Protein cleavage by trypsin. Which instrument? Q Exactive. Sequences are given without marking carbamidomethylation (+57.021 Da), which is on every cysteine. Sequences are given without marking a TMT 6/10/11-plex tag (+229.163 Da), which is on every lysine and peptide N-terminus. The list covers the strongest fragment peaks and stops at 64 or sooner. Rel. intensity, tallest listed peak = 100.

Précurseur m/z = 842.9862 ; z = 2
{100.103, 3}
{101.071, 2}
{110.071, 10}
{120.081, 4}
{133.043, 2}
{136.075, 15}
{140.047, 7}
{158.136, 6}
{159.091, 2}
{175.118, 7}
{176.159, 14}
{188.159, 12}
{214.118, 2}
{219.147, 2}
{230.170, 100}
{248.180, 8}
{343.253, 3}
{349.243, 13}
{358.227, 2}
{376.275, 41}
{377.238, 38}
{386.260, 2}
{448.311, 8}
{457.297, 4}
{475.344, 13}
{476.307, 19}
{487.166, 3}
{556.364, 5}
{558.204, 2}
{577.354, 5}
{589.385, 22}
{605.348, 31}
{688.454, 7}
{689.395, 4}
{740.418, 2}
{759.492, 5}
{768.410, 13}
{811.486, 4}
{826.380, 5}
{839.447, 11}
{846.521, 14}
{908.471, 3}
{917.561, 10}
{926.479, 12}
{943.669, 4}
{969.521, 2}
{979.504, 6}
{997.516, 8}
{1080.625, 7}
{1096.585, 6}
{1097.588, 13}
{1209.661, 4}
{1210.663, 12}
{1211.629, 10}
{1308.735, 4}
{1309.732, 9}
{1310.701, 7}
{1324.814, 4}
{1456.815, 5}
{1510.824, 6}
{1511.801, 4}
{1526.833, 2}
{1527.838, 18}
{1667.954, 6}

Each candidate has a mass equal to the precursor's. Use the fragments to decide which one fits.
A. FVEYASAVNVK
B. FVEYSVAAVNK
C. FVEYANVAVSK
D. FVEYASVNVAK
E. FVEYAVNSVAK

The peptide is FVEYASAVNVK (A).

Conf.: firm
Assigned peaks: 376.275 [y1]; 475.344 [y2]; 589.385 [y3]; 688.454 [y4]; 759.492 [y5]; 846.521 [y6]; 917.561 [y7]; 1080.625 [y8]; 1209.661 [y9]; 1308.735 [y10]; 377.238 [b1]; 476.307 [b2]; 605.348 [b3]; 768.410 [b4]; 839.447 [b5]; 926.479 [b6]; 997.516 [b7]; 1096.585 [b8]; 908.471 [b6-H2O]; 979.504 [b7-H2O]; 349.243 [a1]; 448.311 [a2]; 577.354 [a3]; 740.418 [a4]; 969.521 [a7]; 214.118 [int(VN)]; 120.081 [immonium F]; 136.075 [immonium Y]; 230.170 [tag ion]